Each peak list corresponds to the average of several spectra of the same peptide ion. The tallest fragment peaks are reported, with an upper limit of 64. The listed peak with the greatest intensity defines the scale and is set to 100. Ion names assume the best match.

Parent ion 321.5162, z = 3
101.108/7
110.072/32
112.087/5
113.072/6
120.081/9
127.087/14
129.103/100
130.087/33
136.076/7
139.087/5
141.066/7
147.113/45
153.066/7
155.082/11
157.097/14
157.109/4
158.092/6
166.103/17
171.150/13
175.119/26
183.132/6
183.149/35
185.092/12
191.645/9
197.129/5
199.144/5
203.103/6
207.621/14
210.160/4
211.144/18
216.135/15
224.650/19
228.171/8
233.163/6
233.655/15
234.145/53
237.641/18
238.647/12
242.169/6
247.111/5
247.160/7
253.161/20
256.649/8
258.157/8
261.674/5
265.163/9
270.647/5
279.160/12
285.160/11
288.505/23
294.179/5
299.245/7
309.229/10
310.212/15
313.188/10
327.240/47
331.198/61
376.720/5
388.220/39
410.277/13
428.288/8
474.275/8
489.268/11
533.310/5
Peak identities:
147.11 y1 +K
234.15 y2 +S
331.20 y3 +P
166.10 y3++
388.22 y4 +G
489.27 y5 +T
228.17 b2 +KV
327.24 b3 +V
474.28 b4 +M(+15.99)
237.64 b4++
129.10 y1-H2O
130.09 y1-NH3
216.14 y2-H2O
313.19 y3-H2O
157.10 y3-H2O++
210.16 b2-H2O
211.14 b2-NH3
309.23 b3-H2O
310.21 b3-NH3
410.28 b4-CH4SO
279.16 b5-H2O++
101.11 a1
299.25 a3
127.09 int GP-CO
155.08 int GP
171.15 int VV-CO
185.09 int PS
199.14 int VV
247.11 int VM(+15.99)
First choice: KVVM(+15.99)TGPSK [firm]
Modifications: oxidation on M4 | Molecular formula: C41H75N11O13S | Monoisotopic mass: 961.5267 Da | Matched intensity: 63% | Bonds covered: 7 of 8 | Protein match: Glyceraldehyde-3-phosphate dehydrogenase A (gapA, P0A9B2) | Protein positions: 116-124 | Taxon: Escherichia coli

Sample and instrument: Organism(s): Escherichia coli. Fragmentation used: HCD.